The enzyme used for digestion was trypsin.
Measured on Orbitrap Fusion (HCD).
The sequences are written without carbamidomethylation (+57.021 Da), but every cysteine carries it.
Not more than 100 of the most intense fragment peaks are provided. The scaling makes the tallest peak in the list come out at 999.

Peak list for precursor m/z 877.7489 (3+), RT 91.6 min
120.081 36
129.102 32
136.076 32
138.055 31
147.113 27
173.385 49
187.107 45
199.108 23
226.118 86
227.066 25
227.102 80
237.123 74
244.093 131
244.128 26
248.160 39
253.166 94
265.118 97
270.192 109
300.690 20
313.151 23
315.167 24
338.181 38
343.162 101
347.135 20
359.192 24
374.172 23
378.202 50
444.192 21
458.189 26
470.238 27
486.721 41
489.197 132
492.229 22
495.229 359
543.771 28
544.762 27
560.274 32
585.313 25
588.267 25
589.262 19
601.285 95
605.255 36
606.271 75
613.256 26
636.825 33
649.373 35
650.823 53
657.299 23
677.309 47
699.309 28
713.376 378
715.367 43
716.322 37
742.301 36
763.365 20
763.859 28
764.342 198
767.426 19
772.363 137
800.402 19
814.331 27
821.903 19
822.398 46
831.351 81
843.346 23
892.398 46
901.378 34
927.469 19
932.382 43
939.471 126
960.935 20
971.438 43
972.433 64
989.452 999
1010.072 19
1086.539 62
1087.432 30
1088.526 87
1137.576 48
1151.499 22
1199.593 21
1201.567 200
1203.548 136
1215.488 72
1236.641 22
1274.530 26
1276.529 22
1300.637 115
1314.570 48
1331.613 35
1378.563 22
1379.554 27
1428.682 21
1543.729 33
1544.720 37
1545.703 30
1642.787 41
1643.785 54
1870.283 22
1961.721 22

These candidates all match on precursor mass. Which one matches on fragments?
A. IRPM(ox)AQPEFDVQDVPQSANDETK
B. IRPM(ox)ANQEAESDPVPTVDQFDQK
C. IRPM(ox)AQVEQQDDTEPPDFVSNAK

A, IRPM(ox)AQPEFDVQDVPQSANDETK.

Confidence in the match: 99%
Fragment annotation: 989.452 -> y(9); 713.376 -> b(6); 495.229 -> y(9)++; 1201.567 -> b(10); 764.342 -> y(7); 772.363 -> b(13)++; 1203.548 -> y(11); 489.197 -> int PEFD; 244.093 -> int QD; 939.471 -> b(8); 1300.637 -> b(11); 270.192 -> b(2); 343.162 -> int DVQ; 601.285 -> b(10)++; 253.166 -> b(2)-NH3; 1088.526 -> y(10); 226.118 -> int QP; 227.102 -> int PE; 606.271 -> y(5); 972.433 -> y(9)-NH3; 1086.539 -> b(9); 1643.785 -> b(14) iso1; 650.823 -> b(11)++; 1314.570 -> y(12)-NH3; 677.309 -> y(6); 892.398 -> y(8); 971.438 -> y(9)-H2O; 486.721 -> y(9)-NH3++; 1642.787 -> b(14); 248.160 -> y(2); 1544.720 -> b(13) iso1; 716.322 -> int PEFDVQ; 120.081 -> F immonium; 649.373 -> b(6)-CH4SO; 1331.613 -> y(12); 1543.729 -> b(13); 129.102 -> y(1)-H2O; 1545.703 -> y(14); 543.771 -> b(9)++; 544.762 -> y(10)++; 147.113 -> y(1); 470.238 -> b(8)++; 613.256 -> int PQSAND; 458.189 -> int DVQD; 585.313 -> b(5); 588.267 -> y(5)-H2O; 359.192 -> y(3)-H2O; 657.299 -> y(12)-H2O++; 313.151 -> int PQS; 374.172 -> int PEF; 199.108 -> int PE-CO; 1236.641 -> b(11)-CH4SO; 492.229 -> y(4); 444.192 -> int PM(ox)AQ; 1428.682 -> b(12); 347.135 -> int M(ox)AQ; 763.365 -> b(13)-H2O++; 821.903 -> b(14)++